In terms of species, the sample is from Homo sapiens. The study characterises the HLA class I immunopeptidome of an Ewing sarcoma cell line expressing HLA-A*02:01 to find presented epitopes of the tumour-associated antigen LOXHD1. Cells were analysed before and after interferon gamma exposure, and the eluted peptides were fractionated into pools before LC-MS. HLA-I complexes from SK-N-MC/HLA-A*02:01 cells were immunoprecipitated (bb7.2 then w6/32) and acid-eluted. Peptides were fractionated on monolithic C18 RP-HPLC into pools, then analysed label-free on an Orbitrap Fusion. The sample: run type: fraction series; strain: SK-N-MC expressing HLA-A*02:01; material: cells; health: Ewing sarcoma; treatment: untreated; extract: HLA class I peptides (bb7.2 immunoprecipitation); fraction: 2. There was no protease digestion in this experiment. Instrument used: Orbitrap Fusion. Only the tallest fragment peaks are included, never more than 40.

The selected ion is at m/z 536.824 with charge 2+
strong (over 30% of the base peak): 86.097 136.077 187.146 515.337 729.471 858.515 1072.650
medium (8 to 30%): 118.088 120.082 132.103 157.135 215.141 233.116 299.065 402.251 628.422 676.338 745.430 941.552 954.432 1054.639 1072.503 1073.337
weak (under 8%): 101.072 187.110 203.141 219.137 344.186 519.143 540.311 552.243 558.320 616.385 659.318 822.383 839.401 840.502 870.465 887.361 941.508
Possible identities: {"TLETIINRL": "99%"}
Molecular formula: C47H85N13O15
Protein's organism: Homo sapiens
Precursor neutral mass: 1071.633 Da
Peak annotations: y1 (132.103), y3 (402.251), y4 (515.337), y5 (628.422), y6 (729.471), y7 (858.515), b2 (215.141), b3 (344.186), b5 (558.320), b8 (941.552), y7-H2O (840.502), b5-H2O (540.311), a2 (187.146), parent (1072.650), imm L/I (86.097)